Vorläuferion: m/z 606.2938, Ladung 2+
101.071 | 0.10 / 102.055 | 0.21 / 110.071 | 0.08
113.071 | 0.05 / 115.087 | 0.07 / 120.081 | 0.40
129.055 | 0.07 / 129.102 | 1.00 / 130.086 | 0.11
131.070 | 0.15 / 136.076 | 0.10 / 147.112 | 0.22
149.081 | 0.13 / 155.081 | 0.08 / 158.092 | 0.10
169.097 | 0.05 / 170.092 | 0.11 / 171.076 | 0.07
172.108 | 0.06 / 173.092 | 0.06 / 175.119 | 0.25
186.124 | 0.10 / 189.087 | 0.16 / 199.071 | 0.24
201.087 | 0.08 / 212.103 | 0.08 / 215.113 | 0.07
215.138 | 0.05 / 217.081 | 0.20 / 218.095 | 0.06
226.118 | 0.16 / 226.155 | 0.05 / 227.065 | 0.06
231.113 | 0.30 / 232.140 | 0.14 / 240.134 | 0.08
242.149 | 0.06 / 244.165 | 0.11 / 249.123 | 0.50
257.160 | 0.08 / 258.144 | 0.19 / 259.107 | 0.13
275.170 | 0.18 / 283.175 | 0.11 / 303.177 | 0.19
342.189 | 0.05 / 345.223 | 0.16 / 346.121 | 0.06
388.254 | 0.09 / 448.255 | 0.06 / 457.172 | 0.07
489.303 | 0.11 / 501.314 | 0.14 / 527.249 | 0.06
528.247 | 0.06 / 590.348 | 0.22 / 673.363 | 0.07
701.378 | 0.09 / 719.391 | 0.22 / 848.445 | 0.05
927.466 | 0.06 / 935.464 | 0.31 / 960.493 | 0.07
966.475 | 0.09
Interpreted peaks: 147.112 -> y(1) +K | 275.170 -> y(2) +Q | 388.254 -> y(3) +I | 489.303 -> y(4) +T | 590.348 -> y(5) +T | 719.391 -> y(6) +E | 935.464 -> y(8) +SE | 129.102 -> y(1)-H2O | 130.086 -> y(1)-NH3 | 257.160 -> y(2)-H2O | 258.144 -> y(2)-NH3 | 701.378 -> y(6)-H2O | 259.107 -> b(2)-H2O | 102.055 -> a(1) | 249.123 -> a(2) | 346.121 -> internal-SEE | 101.071 -> imm. Q | 120.081 -> imm. F
Proposed peptides:
* EFSEETTIQK	near certain, 99%
Calculated monoisotopic mass: 1210.5717 Da; Precursor mass error: +1.1 ppm; Intensity explained: 47%; Protein: Centrosomal protein of 44 kDa (Cep44, Q5HZK1); Observed mass: 1210.573 Da

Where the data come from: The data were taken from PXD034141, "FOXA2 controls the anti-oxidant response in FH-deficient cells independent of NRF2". Sample organism: Mus musculus. Recorded for this sample: strain: Fh1fl/fl cell line; material: cells; genotype: wild type (Fh1 floxed); time: 48 hours culture; extract: RIME immunoprecipitation, on-bead tryptic digest. Digestion protease: trypsin. For these measurements the instrument was Q Exactive HF and fragmentation was done by HCD.